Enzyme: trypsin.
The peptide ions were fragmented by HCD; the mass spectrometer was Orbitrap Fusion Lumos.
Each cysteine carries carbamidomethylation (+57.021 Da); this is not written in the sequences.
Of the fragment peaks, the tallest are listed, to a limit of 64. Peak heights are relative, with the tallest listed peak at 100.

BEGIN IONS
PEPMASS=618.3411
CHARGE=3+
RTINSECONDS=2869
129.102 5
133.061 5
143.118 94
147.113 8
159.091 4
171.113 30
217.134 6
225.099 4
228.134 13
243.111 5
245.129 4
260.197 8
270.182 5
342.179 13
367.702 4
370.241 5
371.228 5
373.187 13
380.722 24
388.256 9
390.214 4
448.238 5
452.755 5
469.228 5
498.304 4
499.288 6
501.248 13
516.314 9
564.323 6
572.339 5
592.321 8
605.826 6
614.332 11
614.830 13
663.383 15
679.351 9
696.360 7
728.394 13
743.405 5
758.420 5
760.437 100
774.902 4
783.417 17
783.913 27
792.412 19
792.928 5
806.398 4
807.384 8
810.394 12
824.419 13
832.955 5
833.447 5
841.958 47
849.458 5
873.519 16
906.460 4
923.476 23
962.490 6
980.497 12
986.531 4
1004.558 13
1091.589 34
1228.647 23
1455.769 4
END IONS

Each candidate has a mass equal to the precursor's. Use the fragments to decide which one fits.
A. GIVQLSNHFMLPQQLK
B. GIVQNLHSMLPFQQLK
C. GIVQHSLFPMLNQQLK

Choice B (GIVQNLHSMLPFQQLK).

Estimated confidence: high
Assignments:
129.102 y1-H2O
143.118 a2
147.113 y1
171.113 b2
217.134 int PF-CO
225.099 int HS
228.134 int VQ
243.111 int QN
245.129 int PF
260.197 y2
270.182 b3
342.179 int VQN
371.228 y3-NH3
373.187 int PFQ
380.722 y6 2+
388.256 y3
498.304 y4-H2O
499.288 y4-NH3
501.248 int PFQQ
516.314 y4
605.826 y10-H2O 2+
614.332 int PFQQL
614.830 y10 2+
663.383 y5
728.394 y12 2+
743.405 y6-NH3
760.437 y6
783.417 y13-H2O 2+
783.913 y13-NH3 2+
792.412 y13 2+
832.955 y14-H2O 2+
833.447 y14-NH3 2+
841.958 y14 2+
849.458 b8
873.519 y7
962.490 b9-H2O
980.497 b9
1004.558 y8
1091.589 y9
1228.647 y10
1455.769 y12